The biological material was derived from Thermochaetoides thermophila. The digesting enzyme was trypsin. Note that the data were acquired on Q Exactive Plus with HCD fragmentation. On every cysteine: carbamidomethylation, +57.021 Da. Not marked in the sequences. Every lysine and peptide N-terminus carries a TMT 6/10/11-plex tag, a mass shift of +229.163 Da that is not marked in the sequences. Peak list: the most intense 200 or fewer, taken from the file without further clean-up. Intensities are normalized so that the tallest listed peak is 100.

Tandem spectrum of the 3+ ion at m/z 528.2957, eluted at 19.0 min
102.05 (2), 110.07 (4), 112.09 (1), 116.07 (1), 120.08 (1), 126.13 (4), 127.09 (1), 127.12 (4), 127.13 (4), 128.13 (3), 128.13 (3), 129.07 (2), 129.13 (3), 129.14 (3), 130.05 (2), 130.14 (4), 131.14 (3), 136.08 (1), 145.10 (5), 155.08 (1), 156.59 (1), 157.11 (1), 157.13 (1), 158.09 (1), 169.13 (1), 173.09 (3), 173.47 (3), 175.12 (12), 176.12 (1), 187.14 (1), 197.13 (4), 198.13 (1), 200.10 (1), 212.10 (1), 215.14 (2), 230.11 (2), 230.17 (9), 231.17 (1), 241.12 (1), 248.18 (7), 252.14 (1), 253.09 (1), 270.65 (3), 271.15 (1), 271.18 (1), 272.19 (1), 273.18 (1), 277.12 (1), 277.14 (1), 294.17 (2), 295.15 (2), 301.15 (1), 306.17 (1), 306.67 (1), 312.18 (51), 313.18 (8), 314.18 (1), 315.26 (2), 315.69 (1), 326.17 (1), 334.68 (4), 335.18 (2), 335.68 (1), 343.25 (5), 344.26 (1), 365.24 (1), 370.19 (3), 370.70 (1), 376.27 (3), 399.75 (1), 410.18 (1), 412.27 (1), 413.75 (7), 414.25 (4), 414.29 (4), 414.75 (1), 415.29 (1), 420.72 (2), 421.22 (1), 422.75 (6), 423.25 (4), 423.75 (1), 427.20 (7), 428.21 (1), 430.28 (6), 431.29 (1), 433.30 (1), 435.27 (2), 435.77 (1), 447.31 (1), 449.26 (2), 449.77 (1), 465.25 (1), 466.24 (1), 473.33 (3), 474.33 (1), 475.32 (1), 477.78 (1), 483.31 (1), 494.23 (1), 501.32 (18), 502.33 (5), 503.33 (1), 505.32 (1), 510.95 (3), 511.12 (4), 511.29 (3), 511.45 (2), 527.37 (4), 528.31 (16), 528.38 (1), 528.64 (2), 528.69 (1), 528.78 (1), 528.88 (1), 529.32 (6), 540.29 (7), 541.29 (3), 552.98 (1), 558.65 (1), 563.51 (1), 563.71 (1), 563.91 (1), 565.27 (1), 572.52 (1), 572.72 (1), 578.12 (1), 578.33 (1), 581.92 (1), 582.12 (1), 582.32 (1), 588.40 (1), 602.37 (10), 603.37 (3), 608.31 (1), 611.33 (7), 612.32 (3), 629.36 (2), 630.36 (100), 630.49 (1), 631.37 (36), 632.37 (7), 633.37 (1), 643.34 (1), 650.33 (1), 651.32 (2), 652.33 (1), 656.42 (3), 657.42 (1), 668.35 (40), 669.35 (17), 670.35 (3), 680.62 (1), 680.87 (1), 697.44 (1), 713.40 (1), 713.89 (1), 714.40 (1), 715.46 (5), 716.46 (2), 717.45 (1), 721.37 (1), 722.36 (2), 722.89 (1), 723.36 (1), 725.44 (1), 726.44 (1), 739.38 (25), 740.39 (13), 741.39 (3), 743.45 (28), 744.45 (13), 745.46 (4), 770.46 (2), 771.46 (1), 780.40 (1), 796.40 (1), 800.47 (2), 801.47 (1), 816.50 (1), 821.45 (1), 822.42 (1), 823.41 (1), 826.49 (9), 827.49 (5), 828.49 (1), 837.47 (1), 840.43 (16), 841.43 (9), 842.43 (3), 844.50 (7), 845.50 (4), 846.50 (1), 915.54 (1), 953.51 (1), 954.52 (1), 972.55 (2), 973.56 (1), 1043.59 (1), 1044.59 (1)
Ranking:
  LSAEITAGAIDHR 99%
PTMs: only the fixed ones; Elemental formula: C65[13C]4H116N19[15N]O22; Share of listed intensity explained: 81%; Bonds covered: 12 of 12; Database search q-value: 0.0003; Order not shown by the fragments: none
Annotated peaks: 102.05 is imm(E), 110.07 is imm(H), 112.09 is imm(R-17), 126.13 is tag reporter, 127.12 is tag reporter, 127.13 is tag reporter, 128.13 is tag reporter, 128.13 is tag reporter, 129.07 is int AG, 129.13 is tag reporter, 129.14 is tag reporter, 130.14 is tag reporter, 131.14 is tag reporter, 145.10 is int TA-28, 155.08 is int TA-18, 156.59 is y2(2+), 157.11 is y1-18, 158.09 is y1-17, 173.09 is int TA, 175.12 is y1, 176.12 is y1 isotope, 187.14 is int IT-28, 197.13 is int IT-18, 198.13 is int IT-18 isotope, 200.10 is int AGA, 212.10 is int TAG-18, 215.14 is int IT, 230.11 is int TAG, 230.17 is tag ion, 231.17 is tag ion isotope, 253.09 is int DH, 270.65 is y4(2+), 271.15 is y4(2+) isotope, 294.17 is y2-18, 295.15 is y2-17, 301.15 is int TAGA, 306.17 is y5(2+), 306.67 is y5(2+) isotope, 312.18 is y2, 313.18 is y2 isotope, 314.18 is y2 2nd isotope, 315.26 is a1, 334.68 is y6(2+), 335.18 is y6(2+) isotope, 335.68 is y6(2+) 2nd isotope, 343.25 is b1, 344.26 is b1 isotope, 370.19 is y7(2+), 370.70 is y7(2+) isotope, 410.18 is y3-17, 412.27 is b2-18, 420.72 is y8(2+), 421.22 is y8(2+) isotope, 427.20 is y3, 428.21 is y3 isotope, 430.28 is b2, 431.29 is b2 isotope, 473.33 is a3, 474.33 is a3 isotope, 483.31 is b3-18, 501.32 is b3, 502.33 is b3 isotope, 503.33 is b3 2nd isotope, 540.29 is y4, 541.29 is y4 isotope, 602.37 is a4, 603.37 is a4 isotope, 611.33 is y5, 612.32 is y5 isotope, 630.36 is b4, 631.37 is b4 isotope, 632.37 is b4 2nd isotope, 633.37 is b4 3rd isotope, 650.33 is y6-18, 651.32 is y6-17, 652.33 is y6-17 isotope, 668.35 is y6, 669.35 is y6 isotope, 670.35 is y6 2nd isotope, 715.46 is a5, 716.46 is a5 isotope, 721.37 is y7-18, 722.36 is y7-17, 723.36 is y7-17 isotope, 725.44 is b5-18, 726.44 is b5-18 isotope, 739.38 is y7, 740.39 is y7 isotope, 741.39 is y7 2nd isotope, 743.45 is b5, 744.45 is b5 isotope, 745.46 is b5 2nd isotope, 816.50 is a6, 822.42 is y8-18, 826.49 is b6-18, 827.49 is b6-18 isotope, 828.49 is b6-18 2nd isotope, 840.43 is y8, 841.43 is y8 isotope, 842.43 is y8 2nd isotope, 844.50 is b6, 845.50 is b6 isotope, 846.50 is b6 2nd isotope, 915.54 is b7, 953.51 is y9, 954.52 is y9 isotope, 972.55 is b8, 973.56 is b8 isotope, 1043.59 is b9, 1044.59 is b9 isotope